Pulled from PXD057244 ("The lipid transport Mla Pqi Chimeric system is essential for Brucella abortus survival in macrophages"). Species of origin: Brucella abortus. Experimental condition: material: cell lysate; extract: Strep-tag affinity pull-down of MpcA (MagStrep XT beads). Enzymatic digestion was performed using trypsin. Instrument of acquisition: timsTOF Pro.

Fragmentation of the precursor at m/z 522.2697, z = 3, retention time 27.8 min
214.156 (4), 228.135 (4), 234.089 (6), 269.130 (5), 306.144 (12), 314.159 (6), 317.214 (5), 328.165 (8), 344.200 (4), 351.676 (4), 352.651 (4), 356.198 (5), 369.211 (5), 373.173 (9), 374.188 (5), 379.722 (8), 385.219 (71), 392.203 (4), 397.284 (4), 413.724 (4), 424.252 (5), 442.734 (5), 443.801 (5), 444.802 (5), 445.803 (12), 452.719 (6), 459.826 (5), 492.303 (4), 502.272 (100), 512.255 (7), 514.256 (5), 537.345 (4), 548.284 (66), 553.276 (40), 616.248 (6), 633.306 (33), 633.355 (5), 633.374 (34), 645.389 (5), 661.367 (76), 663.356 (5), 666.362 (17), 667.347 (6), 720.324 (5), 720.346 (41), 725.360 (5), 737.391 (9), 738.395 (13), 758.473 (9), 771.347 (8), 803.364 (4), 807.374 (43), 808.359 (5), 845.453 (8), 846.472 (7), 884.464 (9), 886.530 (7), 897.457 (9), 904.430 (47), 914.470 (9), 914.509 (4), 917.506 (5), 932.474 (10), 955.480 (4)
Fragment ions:
502.272: y5
633.306: y6
720.346: y7
807.374: y8
904.430: y9
452.719: y9++
385.219: b3
548.284: b4
661.367: b5
845.453: b7
932.474: b8
351.676: y7-H2O++
914.470: b8-H2O
633.374: a5
Candidate: RIDYLPSSMGAQAR
Conf.: secure, 99%
Modified residues: none; Elemental formula: C66H109N21O21S; Error: +2.9 ppm; Intensity explained: 61%; Cleavages seen: 7 of 13; Source protein: Adenylosuccinate synthetase (purA, P0C115); Protein positions: 352-365; Taxon: Brucella abortus; Neutral mass: 1563.787 Da
Another precursor seems to contribute: ASFALYNTR (2+), giving b3 306.144, y4 553.276, y6 737.391, y7 884.464